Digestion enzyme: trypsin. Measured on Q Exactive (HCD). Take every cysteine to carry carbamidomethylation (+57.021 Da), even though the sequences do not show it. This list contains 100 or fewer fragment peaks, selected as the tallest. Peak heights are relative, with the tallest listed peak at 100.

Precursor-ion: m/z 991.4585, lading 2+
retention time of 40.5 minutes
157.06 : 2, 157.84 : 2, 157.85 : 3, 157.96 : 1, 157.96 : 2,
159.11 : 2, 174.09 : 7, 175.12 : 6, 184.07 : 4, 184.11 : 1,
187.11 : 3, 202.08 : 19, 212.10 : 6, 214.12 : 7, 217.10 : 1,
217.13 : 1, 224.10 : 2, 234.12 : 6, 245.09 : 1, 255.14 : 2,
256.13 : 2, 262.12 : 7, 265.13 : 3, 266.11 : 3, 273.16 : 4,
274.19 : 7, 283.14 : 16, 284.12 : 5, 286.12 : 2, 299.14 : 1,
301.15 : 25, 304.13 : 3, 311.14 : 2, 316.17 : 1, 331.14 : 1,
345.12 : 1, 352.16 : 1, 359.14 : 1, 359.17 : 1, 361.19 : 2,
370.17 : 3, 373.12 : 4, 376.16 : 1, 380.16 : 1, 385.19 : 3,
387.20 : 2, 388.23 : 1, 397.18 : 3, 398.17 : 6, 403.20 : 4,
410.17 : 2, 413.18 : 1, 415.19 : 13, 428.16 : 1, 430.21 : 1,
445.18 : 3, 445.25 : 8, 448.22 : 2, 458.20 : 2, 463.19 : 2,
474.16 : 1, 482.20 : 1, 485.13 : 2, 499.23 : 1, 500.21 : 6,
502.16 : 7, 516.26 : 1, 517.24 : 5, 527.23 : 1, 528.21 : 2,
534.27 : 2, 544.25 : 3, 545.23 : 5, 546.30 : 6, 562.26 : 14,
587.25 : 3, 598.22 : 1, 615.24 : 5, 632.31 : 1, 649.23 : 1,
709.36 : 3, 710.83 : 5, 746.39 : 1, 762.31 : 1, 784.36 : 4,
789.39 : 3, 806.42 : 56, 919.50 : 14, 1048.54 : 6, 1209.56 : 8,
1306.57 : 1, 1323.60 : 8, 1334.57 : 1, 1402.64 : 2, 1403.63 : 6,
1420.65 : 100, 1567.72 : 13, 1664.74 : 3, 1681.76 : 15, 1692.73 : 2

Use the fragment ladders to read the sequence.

At charge 2+, a precursor m/z of 991.4585 gives a neutral mass of 1980.902 Da.

y ions read from the C-terminal end; the starting point is water plus a proton (19.018):
y1 175.12: +156.10 = R
y2 274.19: +99.07 = V
y3 388.23: +114.04 = N
y4 445.25: +57.02 = G
y5 546.30: +101.05 = T
y6 709.36: +163.06 = Y
y7 806.42: +97.06 = P
y8 919.50: +113.08 = L/I
y9 1048.54: +129.04 = E
y11 1323.60: +275.06 = a gap, perhaps C(+57.02) + D
y12 1420.65: +97.05 = P
y13 1567.72: +147.07 = F
y14 1681.76: +114.04 = N
MH+ - last y ion: 300.15 = an unread stretch

Start at 1.007 (a proton) and follow the b series from the N-terminus:
b2 202.08: +201.07 = a gap, perhaps N + S
b3 301.15: +99.07 = V
b4 415.19: +114.04 = N
b5 562.26: +147.07 = F

These steps get as far as <201.07>VNFP<275.06>ELPYTGNVR, leaving the gaps open. I and L are not distinguished.

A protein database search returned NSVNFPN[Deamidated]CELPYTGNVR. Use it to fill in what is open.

The gap of 201.07 is NS, calculated 201.075.
The gap of 275.06 is N[Deamidated]C[Carbamidomethyl], calculated 275.058.
Total: 1980.900 Da calculated, 1980.902 Da from the precursor.

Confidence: 0.95
Explained peaks:
159.11  int. SV-CO
174.09  a2
175.12  y1
184.07  b2-H2O
187.11  int. SV
202.08  b2
214.12  int. VN
234.12  int. NF-CO
262.12  int. NF
273.16  a3
274.19  y2
283.14  b3-H2O
284.12  b3-NH3
301.15  b3
359.17  int. NFP
361.19  int. VNF
373.12  int. PN[Deamidated]C
387.20  a4
388.23  y3
397.18  b4-H2O
398.17  b4-NH3
415.19  b4
445.25  y4
448.22  int. SVNF
500.21  int. CELP
502.16  int. PN[Deamidated]CE
516.26  y9-NH3 2+
534.27  a5
544.25  b5-H2O
545.23  b5-NH3
546.30  y5
562.26  b5
615.24  int. PN[Deamidated]CEL
632.31  int. PYTGNV
709.36  y6
710.83  y12 2+
784.36  y13 2+
789.39  y7-NH3
806.42  y7
919.50  y8
1048.54  y9
1306.57  y11-NH3
1323.60  y11
1402.64  y12-H2O
1403.63  y12-NH3
1420.65  y12
1567.72  y13
1664.74  y14-NH3
1681.76  y14